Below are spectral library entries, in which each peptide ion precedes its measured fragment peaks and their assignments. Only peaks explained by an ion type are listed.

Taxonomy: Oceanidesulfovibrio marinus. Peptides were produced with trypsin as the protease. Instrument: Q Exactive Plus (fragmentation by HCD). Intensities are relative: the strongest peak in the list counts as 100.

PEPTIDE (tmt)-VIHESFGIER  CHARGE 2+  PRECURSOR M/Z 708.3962
<pre>
(175.119, 100) y1
(329.238, 78) b1
(230.170, 74) cleaved tag
(1087.553, 42) y9
(442.322, 37) b2
(974.469, 37) y8
(500.276, 34) b7++
(301.243, 34) a1
(110.071, 27) H immonium
(311.171, 23) y5++
(699.888, 19) precursor-NH3++
(621.337, 15) y5
(699.391, 13) precursor-H2O++
(1241.669, 13) b9
(579.381, 12) b3
(158.092, 8) y1-NH3
(287.135, 6) y2-NH3
</pre>
Reliability: high

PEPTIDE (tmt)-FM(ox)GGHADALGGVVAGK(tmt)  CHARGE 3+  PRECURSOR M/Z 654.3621
<pre>
(481.223, 100) b7++
(516.741, 95) b8++
(504.333, 66) y3
(603.401, 62) y4
(630.304, 51) b11++
(433.296, 50) y2
(816.513, 36) y7
(388.190, 24) b5++
(376.275, 20) y1
(573.283, 19) b9++
(601.794, 19) b10++
(759.491, 16) y6
(230.170, 16) cleaved tag
(423.709, 13) b6++
(679.839, 12) b12++
(702.470, 9) y5
(929.597, 6) y8
(110.071, 5) H immonium
(638.315, 4) b4
(775.374, 4) b5
(349.242, 4) a1
(564.278, 3) b9-H2O++
(507.736, 3) b8-H2O++
(621.300, 3) b11-H2O++
(472.217, 3) b7-H2O++
(961.438, 2) b7
(1032.472, 2) b8
(1000.635, 2) y9
(214.118, 2) int(GGV)
(729.372, 2) b13++
(1115.660, 2) y10
(846.412, 2) b6
</pre>
Reliability: high